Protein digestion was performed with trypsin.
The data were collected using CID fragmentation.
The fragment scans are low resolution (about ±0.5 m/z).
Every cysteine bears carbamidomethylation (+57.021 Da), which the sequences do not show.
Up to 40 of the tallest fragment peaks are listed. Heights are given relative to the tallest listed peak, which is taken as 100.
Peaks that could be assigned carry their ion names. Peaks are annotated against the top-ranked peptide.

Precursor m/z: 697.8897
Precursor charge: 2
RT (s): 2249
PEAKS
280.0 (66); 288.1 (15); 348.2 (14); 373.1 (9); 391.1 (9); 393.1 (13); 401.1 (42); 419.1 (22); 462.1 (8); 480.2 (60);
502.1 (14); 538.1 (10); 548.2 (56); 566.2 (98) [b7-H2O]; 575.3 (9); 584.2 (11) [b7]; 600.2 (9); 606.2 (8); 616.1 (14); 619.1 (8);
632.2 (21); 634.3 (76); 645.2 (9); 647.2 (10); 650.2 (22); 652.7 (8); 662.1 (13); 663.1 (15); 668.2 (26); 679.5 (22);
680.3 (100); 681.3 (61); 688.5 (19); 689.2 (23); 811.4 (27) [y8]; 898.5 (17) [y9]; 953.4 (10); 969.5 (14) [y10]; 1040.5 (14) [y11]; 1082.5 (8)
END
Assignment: SPAVAASPVVQAAAR - strong, 90%
Modified residues: none
Mass error: -2.1 ppm
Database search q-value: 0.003
Neutral mass: 1393.765 Da
Residues whose order the peaks leave open: S1-V4, P8-R15